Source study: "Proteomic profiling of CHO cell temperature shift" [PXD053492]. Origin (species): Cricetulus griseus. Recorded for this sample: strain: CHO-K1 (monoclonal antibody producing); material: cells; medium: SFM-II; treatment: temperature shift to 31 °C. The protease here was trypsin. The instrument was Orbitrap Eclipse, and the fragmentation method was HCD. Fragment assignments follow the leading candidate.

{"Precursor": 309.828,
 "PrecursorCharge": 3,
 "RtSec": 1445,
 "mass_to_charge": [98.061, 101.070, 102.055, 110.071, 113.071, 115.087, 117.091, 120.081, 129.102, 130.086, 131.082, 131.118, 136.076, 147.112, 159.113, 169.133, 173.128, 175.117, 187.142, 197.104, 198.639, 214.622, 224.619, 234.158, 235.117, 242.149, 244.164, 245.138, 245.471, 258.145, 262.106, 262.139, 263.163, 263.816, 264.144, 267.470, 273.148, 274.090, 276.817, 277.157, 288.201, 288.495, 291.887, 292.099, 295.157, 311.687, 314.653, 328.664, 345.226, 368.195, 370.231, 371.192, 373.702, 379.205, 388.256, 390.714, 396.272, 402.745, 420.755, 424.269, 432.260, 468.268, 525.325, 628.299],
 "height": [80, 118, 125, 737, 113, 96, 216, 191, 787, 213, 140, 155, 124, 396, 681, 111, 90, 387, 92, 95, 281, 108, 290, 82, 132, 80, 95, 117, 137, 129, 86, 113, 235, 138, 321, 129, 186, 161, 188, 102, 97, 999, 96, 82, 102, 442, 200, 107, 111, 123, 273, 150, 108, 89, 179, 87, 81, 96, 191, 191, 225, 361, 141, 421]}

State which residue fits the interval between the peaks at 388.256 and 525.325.
Observed 137.069, residue mass 137.059, matched to histidine (H).

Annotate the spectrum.
147.112 y1+ +K | 388.256 y3+ +LQ | 525.325 y4+ +H | 263.163 y4++ | 311.687 y5++ +P | 390.714 y7++ +GT | 129.102 y1-H2O+ | 130.086 y1-NH3+ | 258.145 y2-NH3+ | 288.495 p-CH4SO+++ | 101.070 Q immonium | 110.071 H immonium

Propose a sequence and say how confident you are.
M(ox)GTPHLQK
Estimated confidence: high, 99%
Competing matches: none close

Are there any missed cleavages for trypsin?
The peptide contains none.

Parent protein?
dynamin GTPase (I79_005867, G3H6B2), residues 226 to 233; number of other genes with the same peptide: 4.

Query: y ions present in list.
y1, y3, y4, y5 and y7.